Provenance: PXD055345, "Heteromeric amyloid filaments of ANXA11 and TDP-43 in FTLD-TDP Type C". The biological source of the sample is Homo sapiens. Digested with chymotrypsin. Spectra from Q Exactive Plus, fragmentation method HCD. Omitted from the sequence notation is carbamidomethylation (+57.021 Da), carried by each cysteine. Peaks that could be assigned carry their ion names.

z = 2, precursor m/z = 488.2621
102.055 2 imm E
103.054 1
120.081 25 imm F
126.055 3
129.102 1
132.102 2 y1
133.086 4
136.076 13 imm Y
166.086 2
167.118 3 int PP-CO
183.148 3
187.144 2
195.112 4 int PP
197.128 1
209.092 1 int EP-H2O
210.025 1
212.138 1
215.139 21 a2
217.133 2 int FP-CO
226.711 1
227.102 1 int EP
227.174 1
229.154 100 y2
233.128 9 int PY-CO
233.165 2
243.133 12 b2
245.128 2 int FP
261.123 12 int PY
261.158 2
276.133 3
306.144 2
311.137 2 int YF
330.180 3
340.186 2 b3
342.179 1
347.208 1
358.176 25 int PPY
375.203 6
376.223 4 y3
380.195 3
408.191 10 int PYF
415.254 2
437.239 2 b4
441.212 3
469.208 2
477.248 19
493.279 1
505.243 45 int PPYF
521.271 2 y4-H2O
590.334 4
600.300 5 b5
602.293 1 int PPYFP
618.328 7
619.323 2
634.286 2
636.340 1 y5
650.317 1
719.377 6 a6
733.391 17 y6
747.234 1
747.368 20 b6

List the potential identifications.
IEPPYFPL (0.99)